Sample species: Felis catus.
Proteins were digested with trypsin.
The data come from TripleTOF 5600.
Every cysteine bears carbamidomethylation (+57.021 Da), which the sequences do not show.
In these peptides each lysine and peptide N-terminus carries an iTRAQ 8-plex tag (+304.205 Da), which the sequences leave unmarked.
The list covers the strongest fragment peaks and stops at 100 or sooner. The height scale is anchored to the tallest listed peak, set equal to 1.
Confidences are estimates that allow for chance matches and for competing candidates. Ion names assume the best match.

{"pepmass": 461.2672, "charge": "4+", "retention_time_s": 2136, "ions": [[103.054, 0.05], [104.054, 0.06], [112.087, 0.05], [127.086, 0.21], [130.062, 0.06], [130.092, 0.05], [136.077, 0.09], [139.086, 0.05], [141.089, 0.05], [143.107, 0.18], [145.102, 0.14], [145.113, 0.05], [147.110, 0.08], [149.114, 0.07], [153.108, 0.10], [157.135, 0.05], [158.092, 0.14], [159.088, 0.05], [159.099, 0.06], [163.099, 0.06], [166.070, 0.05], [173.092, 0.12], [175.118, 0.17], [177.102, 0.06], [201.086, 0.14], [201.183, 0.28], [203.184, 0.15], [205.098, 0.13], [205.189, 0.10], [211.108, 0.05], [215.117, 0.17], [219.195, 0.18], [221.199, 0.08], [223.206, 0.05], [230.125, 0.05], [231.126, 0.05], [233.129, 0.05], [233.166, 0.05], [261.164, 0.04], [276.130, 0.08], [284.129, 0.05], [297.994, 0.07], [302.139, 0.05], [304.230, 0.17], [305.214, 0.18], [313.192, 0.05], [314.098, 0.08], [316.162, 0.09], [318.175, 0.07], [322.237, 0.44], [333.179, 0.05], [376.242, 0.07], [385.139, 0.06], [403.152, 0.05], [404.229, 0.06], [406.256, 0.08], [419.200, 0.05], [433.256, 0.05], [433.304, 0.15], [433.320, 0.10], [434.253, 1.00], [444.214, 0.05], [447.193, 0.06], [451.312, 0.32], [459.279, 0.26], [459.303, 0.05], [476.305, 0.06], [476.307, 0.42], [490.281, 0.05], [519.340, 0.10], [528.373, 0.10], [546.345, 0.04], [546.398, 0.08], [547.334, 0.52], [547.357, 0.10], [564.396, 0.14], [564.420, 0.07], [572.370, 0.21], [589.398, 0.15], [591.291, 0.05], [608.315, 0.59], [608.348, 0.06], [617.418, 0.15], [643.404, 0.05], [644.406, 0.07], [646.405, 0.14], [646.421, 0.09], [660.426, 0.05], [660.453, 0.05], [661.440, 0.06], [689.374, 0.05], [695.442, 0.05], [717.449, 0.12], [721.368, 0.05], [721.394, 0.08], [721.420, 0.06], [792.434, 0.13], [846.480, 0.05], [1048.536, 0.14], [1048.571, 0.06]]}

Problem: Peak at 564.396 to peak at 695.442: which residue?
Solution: Difference 131.046, in line with methionine (M) (residue mass 131.040).

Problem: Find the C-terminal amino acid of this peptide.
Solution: Lysine [K].

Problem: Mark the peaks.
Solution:
451.312 → y1+
564.396 → y2+
695.442 → y3+
434.253 → b1+
547.334 → b2+
646.405 → b3+
717.449 → b4+
846.480 → b5+
1048.536 → b7+
433.304 → y1-H2O+
490.281 → y6-NH3++
406.256 → a1+
519.340 → a2+
104.054 → imm. M

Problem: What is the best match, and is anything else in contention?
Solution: EIVAESDVMLK 99%

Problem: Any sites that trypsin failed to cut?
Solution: Zero missed sites.